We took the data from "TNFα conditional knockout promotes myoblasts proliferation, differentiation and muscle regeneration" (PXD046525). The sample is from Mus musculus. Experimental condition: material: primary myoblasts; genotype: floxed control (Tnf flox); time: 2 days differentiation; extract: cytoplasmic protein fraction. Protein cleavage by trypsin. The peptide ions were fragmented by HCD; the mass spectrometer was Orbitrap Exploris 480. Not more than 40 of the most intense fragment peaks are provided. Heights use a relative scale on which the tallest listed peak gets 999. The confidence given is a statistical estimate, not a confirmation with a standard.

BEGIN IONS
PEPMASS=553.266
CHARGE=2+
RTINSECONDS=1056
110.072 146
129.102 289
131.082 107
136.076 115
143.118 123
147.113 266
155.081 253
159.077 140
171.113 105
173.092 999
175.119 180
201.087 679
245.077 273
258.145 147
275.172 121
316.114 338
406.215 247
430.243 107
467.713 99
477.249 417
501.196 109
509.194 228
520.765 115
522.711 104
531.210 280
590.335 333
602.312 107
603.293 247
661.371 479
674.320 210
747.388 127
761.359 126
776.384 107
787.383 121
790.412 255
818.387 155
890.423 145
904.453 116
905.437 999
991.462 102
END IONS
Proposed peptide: AEN(deam)EALAMQK
Reliability: confident, 99%
Mods: deamidation on N3 | Formula: C45H76N12O18S | Theoretical neutral mass: 1104.5121 Da | Bonds covered: 8 of 9 | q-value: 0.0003 | Source protein: B-cell receptor-associated protein 31 (Bcap31, Q61335) | Protein positions: 204-213 | Measured neutral mass: 1104.517 Da
What each peak is: 905.437 y8, 173.092 a2, 201.087 b2, 661.371 y6, 477.249 y4, 316.114 b3, 590.335 y5, 129.102 y1-H2O, 245.077 internal EN(deam), 147.113 y1, 790.412 y7, 406.215 y3, 258.145 y2-NH3, 275.172 y2